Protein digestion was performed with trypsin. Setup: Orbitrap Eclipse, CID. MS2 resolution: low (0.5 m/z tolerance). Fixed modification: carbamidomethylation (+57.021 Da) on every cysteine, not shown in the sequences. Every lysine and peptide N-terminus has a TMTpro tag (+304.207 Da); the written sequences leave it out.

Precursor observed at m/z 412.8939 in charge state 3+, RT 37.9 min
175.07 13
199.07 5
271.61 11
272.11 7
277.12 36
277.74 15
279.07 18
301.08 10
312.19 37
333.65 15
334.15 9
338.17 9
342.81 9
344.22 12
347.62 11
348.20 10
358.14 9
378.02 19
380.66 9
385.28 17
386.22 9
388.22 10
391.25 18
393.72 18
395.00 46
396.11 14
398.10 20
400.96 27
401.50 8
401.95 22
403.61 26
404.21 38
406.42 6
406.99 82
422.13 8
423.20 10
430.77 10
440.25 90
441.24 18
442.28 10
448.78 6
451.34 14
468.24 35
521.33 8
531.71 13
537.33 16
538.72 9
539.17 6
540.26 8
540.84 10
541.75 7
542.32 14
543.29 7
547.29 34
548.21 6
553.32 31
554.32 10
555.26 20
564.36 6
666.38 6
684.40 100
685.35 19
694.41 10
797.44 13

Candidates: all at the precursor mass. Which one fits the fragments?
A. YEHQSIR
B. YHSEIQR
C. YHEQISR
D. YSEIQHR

D; YSEIQHR. Matching b and y ions: 4 for A, 4 for B, 4 for C and 11 for D.

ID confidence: secure, 99%
Assignments: {"175.07": "y1 +R", "312.19": "y2 +H", "440.25": "y3 +Q", "553.32": "y4 +I", "277.12": "y4(2+)", "385.28": "y6(2+) +SE", "468.24": "b1 +Y", "555.26": "b2 +S", "684.40": "b3 +E", "797.44": "b4 +I", "531.71": "b6(2+) +QH", "423.20": "y3-NH3", "537.33": "b2-H2O", "666.38": "b3-H2O", "406.99": "parent-H2O(3+)", "441.24": "y3 M+1", "554.32": "y4 M+1", "685.35": "b3 M+1"}